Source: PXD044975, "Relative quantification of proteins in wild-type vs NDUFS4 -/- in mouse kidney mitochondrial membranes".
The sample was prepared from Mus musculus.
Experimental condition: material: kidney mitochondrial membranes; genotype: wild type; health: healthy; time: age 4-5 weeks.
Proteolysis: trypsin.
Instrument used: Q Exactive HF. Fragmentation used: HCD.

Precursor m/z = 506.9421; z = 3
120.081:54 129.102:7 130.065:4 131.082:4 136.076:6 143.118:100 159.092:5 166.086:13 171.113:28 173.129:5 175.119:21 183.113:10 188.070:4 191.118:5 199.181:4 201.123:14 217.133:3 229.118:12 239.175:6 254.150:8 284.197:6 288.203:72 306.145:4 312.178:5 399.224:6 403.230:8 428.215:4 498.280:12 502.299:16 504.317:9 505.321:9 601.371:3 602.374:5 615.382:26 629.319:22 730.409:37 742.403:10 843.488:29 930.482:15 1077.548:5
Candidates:
#1 GIISAFSTIMSVHR (prob. 0.99)
Modified residues: none; Molecular formula: C67H111N19O19S; Theoretical neutral mass: 1517.8024 Da; Precursor mass error: +1.3 ppm; Explained intensity: 51%; Organism: Mus musculus; Stretches of unproven order: G1-I2, S4-A5, S7-T8, S11-V12
Matched peaks:
175.119	y_1
312.178	y_2
498.280	y_4
629.319	y_5
742.403	y_6
930.482	y_8
1077.548	y_9
171.113	b_2
284.197	b_3
143.118	a_2
173.129	IS-CO internal
183.113	IS-H2O internal
201.123	IS internal
306.145	SAF internal
120.081	imm. F